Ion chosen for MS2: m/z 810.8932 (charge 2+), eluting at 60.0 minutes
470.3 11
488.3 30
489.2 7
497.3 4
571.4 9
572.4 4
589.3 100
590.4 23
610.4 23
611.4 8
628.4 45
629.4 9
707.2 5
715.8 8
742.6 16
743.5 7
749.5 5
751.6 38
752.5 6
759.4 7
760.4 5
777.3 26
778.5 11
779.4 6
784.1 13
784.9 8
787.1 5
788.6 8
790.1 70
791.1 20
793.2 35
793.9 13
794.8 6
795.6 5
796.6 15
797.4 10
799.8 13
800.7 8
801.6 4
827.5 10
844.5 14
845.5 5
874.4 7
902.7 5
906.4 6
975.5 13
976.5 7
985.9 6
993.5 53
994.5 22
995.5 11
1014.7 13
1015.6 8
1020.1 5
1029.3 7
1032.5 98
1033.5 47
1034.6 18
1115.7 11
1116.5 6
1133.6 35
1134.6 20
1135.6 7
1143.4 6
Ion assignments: 470.3 [y5-H2O], 488.3 [y5], 489.2 [y5 M+1], 497.3 [b5-H2O], 589.3 [y6], 590.4 [y6 M+1], 610.4 [b6-H2O], 628.4 [b6], 629.4 [b6 M+1], 759.4 [y8-H2O], 777.3 [y8], 778.5 [y8 M+1], 827.5 [b8-NH3], 844.5 [b8], 845.5 [b8 M+1], 906.4 [y9], 975.5 [y10-H2O], 976.5 [y10-H2O M+1], 993.5 [y10], 994.5 [y10 M+1], 1032.5 [b10], 1033.5 [b10 M+1], 1115.7 [b11-H2O], 1133.6 [b11], 1134.6 [b11 M+1]
Best match: VSLNTISEGMTPEAAT
Match probability: 90%
Modifications: none; Monoisotopic mass: 1619.7713 Da; Precursor mass error: +0.4 ppm; Cleavages seen: 5 of 15; Order not shown by the fragments: V1-I6, G9-M10, P12-T16

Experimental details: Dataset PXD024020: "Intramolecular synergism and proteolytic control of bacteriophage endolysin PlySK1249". The study covers Streptococcus agalactiae FSL S3-026 and Streptococcus dysgalactiae subsp. equisimilis SK1249. Enzymatic digestion was performed using trypsin. Fragment masses are of low resolution, good to about 0.5 m/z.